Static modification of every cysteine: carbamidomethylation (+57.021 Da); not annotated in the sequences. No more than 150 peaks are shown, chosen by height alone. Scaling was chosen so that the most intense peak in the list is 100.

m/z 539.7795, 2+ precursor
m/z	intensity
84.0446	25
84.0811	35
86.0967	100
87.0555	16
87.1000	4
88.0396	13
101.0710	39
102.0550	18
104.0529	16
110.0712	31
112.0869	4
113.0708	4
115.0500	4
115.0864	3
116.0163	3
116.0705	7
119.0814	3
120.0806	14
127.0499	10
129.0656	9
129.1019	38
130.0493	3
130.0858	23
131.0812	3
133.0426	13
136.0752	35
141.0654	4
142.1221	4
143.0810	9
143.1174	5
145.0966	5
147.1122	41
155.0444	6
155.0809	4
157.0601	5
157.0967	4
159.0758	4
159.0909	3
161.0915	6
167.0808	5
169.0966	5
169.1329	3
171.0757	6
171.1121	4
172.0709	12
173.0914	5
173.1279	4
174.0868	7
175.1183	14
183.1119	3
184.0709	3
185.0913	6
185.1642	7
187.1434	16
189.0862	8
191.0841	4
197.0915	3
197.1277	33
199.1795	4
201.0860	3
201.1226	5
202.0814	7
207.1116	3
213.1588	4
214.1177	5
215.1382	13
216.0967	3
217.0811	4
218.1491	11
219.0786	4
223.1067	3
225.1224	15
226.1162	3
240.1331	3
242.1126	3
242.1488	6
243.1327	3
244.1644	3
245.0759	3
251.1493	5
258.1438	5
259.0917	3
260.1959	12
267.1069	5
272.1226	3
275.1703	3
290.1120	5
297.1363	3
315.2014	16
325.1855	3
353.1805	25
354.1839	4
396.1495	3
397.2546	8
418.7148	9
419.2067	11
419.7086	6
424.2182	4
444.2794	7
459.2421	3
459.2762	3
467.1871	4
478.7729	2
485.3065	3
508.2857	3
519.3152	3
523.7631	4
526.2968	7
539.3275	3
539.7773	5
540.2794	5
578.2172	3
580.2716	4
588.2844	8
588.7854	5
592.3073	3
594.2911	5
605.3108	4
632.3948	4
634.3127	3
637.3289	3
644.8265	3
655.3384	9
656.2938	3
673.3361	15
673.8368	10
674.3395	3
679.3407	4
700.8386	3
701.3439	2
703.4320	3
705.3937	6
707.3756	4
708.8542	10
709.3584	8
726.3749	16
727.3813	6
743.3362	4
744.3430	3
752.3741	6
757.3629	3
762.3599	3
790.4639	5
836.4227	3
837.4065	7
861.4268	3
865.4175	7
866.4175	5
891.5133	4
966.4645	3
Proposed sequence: [-17.0265]-QLQAEEHLK 99%
Mods: cyclisation to pyroglutamate on the N-terminus
Theoretical neutral mass: 1077.5455 Da
Precursor error: -1.0 ppm
Matched intensity: 46%
Bonds covered: 7 of 8
Protein match: Myosin-9 (MYH9, A0A671YDP7)
Organism: Sparus aurata
Stretches of unproven order: Q1-L2
Annotated peaks: [(147.11, "y1"), (260.20, "y2"), (397.25, "y3"), (526.30, "y4"), (655.34, "y5"), (726.37, "y6"), (225.12, "b2"), (353.18, "b3"), (424.22, "b4"), (129.10, "y1-H2O"), (130.09, "y1-NH3"), (508.29, "y4-H2O"), (637.33, "y5-H2O"), (836.42, "y7-H2O"), (837.41, "y7-NH3"), (418.71, "y7-H2O 2+"), (419.21, "y7-NH3 2+"), (207.11, "b2-H2O"), (84.04, "a1"), (197.13, "a2"), (325.19, "a3"), (539.78, "prec 2+"), (396.15, "internal EEH"), (467.19, "internal AEEH"), (84.08, "imm. K-NH3"), (86.10, "imm. L/I"), (101.07, "imm. Q"), (102.06, "imm. E"), (110.07, "imm. H"), (87.10, "imm. L/I 13C"), (354.18, "b3 13C"), (419.71, "y7-NH3 2+ 13C"), (540.28, "prec 2+ 13C"), (727.38, "y6 13C")]
Probable second peptide in the scan: ITCGYGLPAK, 2+, precursor 540.28. Ions: b2 215.14, y2 218.15, y3 315.20, y5 485.31, y7 705.39, y8 865.42, y9 966.46

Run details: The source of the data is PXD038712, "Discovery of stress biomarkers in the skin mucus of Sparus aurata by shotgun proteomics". Sample species: Sparus aurata. The sample: material: skin mucus; treatment: hypoxia. The digestion used trypsin. MS instrument: Q Exactive.